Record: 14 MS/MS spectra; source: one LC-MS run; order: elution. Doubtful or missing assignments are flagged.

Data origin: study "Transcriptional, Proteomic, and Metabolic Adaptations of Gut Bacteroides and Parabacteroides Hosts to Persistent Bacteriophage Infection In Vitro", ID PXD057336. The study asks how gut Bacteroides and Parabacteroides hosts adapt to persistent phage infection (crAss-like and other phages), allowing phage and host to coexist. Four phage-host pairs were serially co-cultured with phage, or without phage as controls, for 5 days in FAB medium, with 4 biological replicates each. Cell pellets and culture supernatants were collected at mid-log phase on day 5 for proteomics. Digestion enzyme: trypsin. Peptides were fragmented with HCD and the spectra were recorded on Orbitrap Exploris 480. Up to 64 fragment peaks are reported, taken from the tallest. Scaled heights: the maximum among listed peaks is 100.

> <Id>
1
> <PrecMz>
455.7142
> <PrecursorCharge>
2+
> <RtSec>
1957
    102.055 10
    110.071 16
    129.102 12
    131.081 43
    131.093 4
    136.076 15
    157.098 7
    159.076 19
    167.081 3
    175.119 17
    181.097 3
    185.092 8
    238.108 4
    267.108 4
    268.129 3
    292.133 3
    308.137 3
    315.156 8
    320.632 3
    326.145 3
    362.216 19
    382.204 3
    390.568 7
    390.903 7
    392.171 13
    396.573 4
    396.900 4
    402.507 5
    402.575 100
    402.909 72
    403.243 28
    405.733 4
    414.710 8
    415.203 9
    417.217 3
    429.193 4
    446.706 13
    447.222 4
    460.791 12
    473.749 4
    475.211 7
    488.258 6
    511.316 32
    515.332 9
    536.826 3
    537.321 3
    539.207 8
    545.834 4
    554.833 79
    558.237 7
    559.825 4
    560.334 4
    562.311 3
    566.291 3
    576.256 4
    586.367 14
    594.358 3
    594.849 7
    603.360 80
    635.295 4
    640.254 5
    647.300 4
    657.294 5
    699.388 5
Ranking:
1) QFM[Oxidation]ANQR: 0.90
Share of listed intensity explained: 5%
Bond coverage: 4 of 6
Stretches of unproven order: Q1-F2, N5-Q6
Peak identities: y1+ (175.12) | y3+ (417.22) | y4+ (488.26) | y5+ (635.30) | p-H2O++ (446.71)

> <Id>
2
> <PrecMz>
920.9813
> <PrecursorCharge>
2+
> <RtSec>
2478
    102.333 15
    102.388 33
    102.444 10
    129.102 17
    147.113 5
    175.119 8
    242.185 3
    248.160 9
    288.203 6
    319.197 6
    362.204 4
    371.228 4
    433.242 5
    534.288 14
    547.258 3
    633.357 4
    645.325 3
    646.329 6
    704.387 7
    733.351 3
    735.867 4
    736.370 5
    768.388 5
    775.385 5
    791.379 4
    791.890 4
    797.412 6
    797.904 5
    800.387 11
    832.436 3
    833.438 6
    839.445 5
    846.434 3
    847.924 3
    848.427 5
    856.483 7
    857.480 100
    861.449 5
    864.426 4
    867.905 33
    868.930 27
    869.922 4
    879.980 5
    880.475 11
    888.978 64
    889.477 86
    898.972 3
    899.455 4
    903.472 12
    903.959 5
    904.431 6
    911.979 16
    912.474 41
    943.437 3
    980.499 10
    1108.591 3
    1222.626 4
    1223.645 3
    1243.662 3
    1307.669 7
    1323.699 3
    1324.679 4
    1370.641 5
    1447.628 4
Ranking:
1) LKEM[Oxidation]TNKFEAVTNATK: 0.99
Share of listed intensity explained: 53%
Bond coverage: 15 of 15
Stretches of unproven order: none
Peak identities: y1+ (147.11) | y2+ (248.16) | y3+ (319.20) | y4+ (433.24) | y5+ (534.29) | y6+ (633.36) | y7+ (704.39) | y8+ (833.44) | y9+ (980.50) | y10+ (1108.59) | y11+ (1222.63) | y12+ (1323.70) | y13++ (735.87) | y14++ (800.39) | y15++ (864.43) | b2+ (242.19) | b3+ (371.23) | b6+ (733.35) | b7+ (861.45) | b11+ (1307.67) | b14++ (797.41) | b15++ (847.92) | y1-H2O+ (129.10) | y14-CH4SO++ (768.39) | y14-H2O++ (791.38) | y15-CH4SO++ (832.44) | b11-CH4SO+ (1243.66) | b11-H2O++ (645.33) | p-CH4SO++ (888.98) | p-H2O++ (911.98) | p-NH3++ (912.47) | y13++ M+1 (736.37) | b15++ M+1 (848.43) | p-CH4SO++ M+1 (889.48)

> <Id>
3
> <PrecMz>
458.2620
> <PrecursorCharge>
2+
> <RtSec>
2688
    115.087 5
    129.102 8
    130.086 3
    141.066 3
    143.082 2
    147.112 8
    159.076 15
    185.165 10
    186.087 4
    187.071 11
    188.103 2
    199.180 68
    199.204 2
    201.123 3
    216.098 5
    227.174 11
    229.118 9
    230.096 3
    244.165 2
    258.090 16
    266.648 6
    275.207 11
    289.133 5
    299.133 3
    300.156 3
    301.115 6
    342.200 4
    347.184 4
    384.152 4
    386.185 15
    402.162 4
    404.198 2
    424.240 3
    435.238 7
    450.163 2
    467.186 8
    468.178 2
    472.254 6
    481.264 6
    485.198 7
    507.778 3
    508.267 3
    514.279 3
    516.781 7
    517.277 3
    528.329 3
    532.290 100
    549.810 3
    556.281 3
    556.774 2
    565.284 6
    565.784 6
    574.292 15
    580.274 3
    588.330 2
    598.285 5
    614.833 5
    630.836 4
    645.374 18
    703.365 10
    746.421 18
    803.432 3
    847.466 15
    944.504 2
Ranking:
1) LVDVAAAEK: 0.40
2) VLDALQEK: 0.15
3) something unlisted: 0.45
More than one sequence is compatible with the scan.
Peak identities, taking the likeliest candidate: y1+ (147.11) | y6+ (588.33) | y7+ (703.37) | y1-H2O+ (129.10) | y1-NH3+ (130.09) | a2+ (185.17)
Likely interfering peptide: LIDANTTIPC[Carbamidomethyl]KK (3+), giving b2+ (227.17) | y2+ (275.21) | b3+ (342.20) | y3+ (435.24) | y4+ (532.29) | y5+ (645.37) | y6+ (746.42) | y7+ (847.47)

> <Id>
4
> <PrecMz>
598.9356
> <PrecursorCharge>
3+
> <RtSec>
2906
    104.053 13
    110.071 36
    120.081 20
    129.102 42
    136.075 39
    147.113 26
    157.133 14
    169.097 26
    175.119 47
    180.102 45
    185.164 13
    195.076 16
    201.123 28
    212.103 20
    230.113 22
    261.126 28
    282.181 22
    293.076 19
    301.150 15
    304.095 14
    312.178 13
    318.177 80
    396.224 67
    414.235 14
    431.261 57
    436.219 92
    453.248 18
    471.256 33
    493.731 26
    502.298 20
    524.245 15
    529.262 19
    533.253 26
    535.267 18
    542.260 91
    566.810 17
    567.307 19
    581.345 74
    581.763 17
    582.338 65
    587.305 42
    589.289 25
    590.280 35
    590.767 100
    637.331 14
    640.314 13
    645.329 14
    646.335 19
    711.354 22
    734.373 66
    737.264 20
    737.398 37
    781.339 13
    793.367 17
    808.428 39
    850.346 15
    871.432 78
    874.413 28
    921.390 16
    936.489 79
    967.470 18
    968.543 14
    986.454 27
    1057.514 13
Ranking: no confident match

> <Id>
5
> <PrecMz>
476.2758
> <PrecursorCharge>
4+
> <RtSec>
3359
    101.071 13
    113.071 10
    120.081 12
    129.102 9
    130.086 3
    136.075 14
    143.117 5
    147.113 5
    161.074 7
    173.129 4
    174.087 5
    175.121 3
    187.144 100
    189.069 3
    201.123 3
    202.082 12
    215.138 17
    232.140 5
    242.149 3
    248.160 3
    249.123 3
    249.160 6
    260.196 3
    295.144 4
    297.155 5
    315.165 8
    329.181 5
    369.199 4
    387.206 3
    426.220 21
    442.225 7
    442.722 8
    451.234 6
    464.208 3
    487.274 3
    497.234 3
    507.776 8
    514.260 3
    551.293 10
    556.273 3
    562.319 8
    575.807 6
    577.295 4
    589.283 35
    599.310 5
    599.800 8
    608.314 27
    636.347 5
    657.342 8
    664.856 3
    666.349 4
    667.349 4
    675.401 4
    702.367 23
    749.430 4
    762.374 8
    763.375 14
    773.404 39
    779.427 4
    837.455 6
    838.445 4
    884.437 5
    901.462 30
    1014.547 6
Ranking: not identified
Several fragments fit a peptide of similar m/z: TLNSLQALYGHGR (3+), giving b2+ (215.14) | y2+ (232.14) | b3+ (329.18) | y3+ (369.20) | y4+ (426.22) | y5+ (589.28) | y6+ (702.37) | y7+ (773.40) | y8+ (901.46) | y9+ (1014.55)

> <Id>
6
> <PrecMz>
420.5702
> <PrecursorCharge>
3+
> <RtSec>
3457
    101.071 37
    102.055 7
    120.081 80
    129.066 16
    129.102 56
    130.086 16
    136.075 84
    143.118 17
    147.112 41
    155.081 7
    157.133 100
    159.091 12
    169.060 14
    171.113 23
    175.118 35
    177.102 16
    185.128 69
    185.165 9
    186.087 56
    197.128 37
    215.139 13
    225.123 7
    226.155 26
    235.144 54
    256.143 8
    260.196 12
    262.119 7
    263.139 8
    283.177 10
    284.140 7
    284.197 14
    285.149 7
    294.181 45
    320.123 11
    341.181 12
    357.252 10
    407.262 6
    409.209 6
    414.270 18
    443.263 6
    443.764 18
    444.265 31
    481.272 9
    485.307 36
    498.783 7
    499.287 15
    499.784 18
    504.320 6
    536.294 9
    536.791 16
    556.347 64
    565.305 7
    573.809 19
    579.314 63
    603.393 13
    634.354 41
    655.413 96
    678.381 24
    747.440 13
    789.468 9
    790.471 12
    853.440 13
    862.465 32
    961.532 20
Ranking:
1) LGQVDLPKDFK: 0.99
Share of listed intensity explained: 31%
Bond coverage: 9 of 10
Stretches of unproven order: P7-K8
Peak identities: y1+ (147.11) | y2+ (294.18) | y3+ (409.21) | y5+ (634.35) | y6+ (747.44) | y7+ (862.47) | y8+ (961.53) | y8++ (481.27) | y10++ (573.81) | b2+ (171.11) | y1-H2O+ (129.10) | y1-NH3+ (130.09) | y9-H2O++ (536.29) | y9-NH3++ (536.79) | a2+ (143.12) | int(PKD) (341.18) | immonium Q (101.07) | immonium F (120.08)
Likely interfering peptide: ALVAAGPKL (2+), giving b2+ (185.13) | y2+ (260.20) | b3+ (284.20) | y3+ (357.25) | y4+ (414.27) | y5+ (485.31) | y6+ (556.35) | y7+ (655.41)

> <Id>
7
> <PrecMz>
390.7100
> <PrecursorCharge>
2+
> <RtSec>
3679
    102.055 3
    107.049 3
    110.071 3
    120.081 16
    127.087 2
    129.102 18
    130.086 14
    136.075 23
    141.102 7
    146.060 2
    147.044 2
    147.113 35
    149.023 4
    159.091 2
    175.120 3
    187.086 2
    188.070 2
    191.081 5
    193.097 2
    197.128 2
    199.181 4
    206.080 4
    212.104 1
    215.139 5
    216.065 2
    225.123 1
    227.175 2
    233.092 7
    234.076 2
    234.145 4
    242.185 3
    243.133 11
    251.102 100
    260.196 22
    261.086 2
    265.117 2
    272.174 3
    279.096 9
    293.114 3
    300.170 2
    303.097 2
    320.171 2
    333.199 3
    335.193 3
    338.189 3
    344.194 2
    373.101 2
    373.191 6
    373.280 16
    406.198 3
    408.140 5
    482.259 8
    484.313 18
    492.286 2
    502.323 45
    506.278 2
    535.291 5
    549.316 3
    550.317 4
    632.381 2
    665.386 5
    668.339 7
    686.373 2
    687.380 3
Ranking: no confident match

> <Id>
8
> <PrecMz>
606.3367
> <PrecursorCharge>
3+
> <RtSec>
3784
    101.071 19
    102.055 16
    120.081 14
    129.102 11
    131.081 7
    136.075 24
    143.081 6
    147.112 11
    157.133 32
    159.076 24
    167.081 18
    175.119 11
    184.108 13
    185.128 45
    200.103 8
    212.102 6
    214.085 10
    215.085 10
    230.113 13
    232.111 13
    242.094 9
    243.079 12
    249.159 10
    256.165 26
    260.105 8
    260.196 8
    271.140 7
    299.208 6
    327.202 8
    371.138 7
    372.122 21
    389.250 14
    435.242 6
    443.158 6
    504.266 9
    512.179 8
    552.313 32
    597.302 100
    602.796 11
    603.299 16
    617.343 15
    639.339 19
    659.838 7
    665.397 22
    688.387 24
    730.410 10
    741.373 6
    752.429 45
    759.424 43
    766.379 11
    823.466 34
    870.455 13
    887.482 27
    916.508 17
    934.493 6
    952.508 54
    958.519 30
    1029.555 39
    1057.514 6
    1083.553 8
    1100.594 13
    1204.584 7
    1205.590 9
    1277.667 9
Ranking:
1) IAQNLPNYTIEIKDGK: 0.50
2) ALEKYGIGEALNLRNR: 0.10
3) something unlisted: 0.40
More than one sequence is compatible with the scan.
Peak identities, taking the likeliest candidate: y1+ (147.11) | y11+ (1277.67) | y11++ (639.34) | b2+ (185.13) | y1-H2O+ (129.10) | a2+ (157.13) | immonium Q (101.07) | immonium E (102.06) | immonium Y (136.08)
Likely interfering peptide: QMEASLYTLR (2+), giving y1+ (175.12) | b2+ (260.11) | y3+ (389.25) | y4+ (552.31) | y5+ (665.40) | y6+ (752.43) | y7+ (823.47) | y8+ (952.51) | y9+ (1083.55)

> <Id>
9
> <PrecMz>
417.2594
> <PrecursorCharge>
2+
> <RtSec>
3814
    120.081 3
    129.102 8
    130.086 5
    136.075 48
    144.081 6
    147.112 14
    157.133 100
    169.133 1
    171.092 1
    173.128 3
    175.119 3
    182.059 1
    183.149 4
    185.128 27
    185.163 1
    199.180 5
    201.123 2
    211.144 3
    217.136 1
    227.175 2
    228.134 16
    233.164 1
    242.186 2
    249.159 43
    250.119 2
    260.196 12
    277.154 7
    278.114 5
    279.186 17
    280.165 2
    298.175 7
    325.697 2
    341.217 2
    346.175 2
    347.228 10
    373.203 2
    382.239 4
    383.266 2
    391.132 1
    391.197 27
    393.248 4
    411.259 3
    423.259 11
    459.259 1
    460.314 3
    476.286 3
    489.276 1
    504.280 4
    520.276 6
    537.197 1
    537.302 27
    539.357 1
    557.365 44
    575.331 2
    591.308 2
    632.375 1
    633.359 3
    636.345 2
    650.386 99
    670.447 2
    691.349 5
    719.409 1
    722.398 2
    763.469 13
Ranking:
1) YLPISIK: 0.95
Share of listed intensity explained: 35%
Bond coverage: 6 of 6
Stretches of unproven order: none
Peak identities: y1+ (147.11) | y2+ (260.20) | y3+ (347.23) | y4+ (460.31) | y5+ (557.37) | y5++ (279.19) | y6+ (670.45) | b2+ (277.15) | y1-H2O+ (129.10) | y1-NH3+ (130.09) | y2-H2O+ (242.19) | y5-H2O+ (539.36) | a2+ (249.16) | int(PIS-H2O) (280.17) | int(PIS) (298.18) | int(LPIS) (411.26) | immonium Y (136.08)

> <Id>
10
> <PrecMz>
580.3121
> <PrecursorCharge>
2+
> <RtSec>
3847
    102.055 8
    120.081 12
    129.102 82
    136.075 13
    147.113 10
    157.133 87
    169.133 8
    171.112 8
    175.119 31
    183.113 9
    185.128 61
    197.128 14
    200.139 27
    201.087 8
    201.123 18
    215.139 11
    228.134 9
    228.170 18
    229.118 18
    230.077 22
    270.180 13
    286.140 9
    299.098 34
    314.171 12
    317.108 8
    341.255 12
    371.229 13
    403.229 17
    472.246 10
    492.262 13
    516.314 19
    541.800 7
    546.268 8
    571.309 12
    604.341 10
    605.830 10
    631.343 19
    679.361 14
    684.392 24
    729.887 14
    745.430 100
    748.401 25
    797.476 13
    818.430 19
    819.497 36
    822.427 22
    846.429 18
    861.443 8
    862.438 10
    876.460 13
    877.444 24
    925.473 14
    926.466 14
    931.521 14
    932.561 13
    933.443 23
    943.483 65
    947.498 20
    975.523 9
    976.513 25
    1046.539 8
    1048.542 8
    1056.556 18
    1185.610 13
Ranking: unidentified
Several fragments fit a peptide of similar m/z: IAEIKEIPTNDLVER (3+), giving y1+ (175.12) | b2+ (185.13) | b3+ (314.17) | y3+ (403.23) | y4+ (516.31) | y5+ (631.34) | b6+ (684.39) | b7+ (797.48) | y7+ (846.43) | y8+ (943.48) | y10+ (1185.61)

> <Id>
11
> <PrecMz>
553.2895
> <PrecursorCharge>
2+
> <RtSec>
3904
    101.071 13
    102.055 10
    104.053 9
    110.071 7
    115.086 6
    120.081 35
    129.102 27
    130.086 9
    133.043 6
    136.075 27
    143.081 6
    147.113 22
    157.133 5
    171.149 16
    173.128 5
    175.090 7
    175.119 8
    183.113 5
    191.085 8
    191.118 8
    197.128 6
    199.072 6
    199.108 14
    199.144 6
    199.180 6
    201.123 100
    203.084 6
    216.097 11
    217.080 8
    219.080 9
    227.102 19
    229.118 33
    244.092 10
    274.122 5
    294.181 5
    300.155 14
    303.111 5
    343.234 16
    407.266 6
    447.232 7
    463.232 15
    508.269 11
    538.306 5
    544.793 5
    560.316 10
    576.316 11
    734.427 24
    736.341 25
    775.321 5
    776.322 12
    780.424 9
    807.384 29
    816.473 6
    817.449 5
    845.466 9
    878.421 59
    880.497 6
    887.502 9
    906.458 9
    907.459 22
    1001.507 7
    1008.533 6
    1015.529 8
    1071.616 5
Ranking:
1) NEQPVMFLK: 0.85
2) something unlisted: 0.15
Share of listed intensity explained: 23%
Bond coverage: 5 of 8
Stretches of unproven order: N1-E2, P4-V5, F7-L8
Peak identities: y1+ (147.11) | y3+ (407.27) | y4+ (538.31) | y6+ (734.43) | b2+ (244.09) | y1-H2O+ (129.10) | y1-NH3+ (130.09) | y7-NH3+ (845.47) | a2+ (216.10) | immonium Q (101.07) | immonium E (102.06) | immonium M (104.05) | immonium F (120.08)
Likely interfering peptide: DIAAC[Carbamidomethyl]LGQMK (2+), giving b2+ (229.12) | b3+ (300.16) | y4+ (463.23) | y5+ (576.32) | y7+ (807.38) | y8+ (878.42)

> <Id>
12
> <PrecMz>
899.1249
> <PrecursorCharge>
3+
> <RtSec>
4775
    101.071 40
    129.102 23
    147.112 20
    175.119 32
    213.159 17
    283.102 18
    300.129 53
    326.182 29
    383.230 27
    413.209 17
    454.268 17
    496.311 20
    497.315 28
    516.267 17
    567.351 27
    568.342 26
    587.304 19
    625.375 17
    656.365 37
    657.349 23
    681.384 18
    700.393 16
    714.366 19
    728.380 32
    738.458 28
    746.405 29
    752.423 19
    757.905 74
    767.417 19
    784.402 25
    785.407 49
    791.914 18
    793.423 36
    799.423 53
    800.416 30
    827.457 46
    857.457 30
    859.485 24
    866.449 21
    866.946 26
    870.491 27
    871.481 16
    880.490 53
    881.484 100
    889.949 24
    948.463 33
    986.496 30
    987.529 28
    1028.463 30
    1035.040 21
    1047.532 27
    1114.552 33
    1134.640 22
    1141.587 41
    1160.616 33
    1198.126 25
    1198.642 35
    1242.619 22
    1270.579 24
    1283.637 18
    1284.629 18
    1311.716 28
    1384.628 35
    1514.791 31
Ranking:
1) NREVVADEDLENPNLQIALSEAQK: 0.90
Share of listed intensity explained: 23%
Bond coverage: 8 of 23
Stretches of unproven order: N1-D7, E8-D9, L10-E11, P13-L15, A18-Q23
Peak identities: y1+ (147.11) | y7+ (746.41) | y8+ (859.49) | y9+ (987.53) | y12+ (1311.72) | y12++ (656.37) | b7+ (784.40) | b9+ (1028.46) | b11+ (1270.58) | b12+ (1384.63) | y1-H2O+ (129.10) | y6-H2O+ (657.35) | y7-H2O+ (728.38) | b6-H2O++ (326.18) | immonium Q (101.07)

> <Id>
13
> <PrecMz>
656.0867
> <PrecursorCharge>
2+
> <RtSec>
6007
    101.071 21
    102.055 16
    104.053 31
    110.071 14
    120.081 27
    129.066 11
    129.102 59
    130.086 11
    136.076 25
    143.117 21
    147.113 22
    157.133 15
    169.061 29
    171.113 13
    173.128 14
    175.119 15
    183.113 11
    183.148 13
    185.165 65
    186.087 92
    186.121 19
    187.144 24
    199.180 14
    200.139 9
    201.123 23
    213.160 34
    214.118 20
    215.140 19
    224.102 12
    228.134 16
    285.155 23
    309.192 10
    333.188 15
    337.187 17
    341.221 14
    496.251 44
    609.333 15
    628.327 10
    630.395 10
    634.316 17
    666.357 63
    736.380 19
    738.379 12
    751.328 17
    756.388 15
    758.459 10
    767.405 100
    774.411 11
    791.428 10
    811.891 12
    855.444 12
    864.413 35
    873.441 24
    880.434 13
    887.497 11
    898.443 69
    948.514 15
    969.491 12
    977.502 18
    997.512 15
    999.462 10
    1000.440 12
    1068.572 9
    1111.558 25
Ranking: none found
Several fragments fit a peptide of similar m/z: GQVTELGAVNVMTGIYTGR (3+), giving y1+ (175.12) | b2+ (186.09) | b3+ (285.16) | y3+ (333.19) | y4+ (496.25) | y5+ (609.33) | b6+ (628.33) | y6+ (666.36) | b8+ (756.39) | y7+ (767.41) | y8+ (898.44) | y9+ (997.51) | b11+ (1068.57) | y10+ (1111.56)

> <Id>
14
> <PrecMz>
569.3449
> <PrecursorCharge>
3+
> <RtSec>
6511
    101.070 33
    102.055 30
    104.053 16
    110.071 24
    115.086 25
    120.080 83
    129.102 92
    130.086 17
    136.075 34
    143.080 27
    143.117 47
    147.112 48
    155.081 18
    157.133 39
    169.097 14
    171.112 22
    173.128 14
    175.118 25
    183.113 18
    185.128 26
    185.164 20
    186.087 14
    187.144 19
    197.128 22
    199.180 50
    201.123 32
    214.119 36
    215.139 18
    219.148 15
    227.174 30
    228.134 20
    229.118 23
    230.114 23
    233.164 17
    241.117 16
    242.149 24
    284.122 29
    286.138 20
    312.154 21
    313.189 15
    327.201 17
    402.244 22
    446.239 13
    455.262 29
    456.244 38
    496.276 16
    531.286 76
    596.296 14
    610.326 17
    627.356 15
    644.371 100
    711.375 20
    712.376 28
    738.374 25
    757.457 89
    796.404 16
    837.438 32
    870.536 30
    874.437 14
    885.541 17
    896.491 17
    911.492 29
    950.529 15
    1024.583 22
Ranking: unknown
Several fragments fit a peptide of similar m/z: AAALQPGEVLLLENLR (3+), giving b2+ (143.08) | y1+ (175.12) | b3+ (214.12) | b4+ (327.20) | y3+ (402.24) | b5+ (455.26) | y4+ (531.29) | y5+ (644.37) | b8+ (738.37) | y6+ (757.46) | y7+ (870.54) | b10+ (950.53)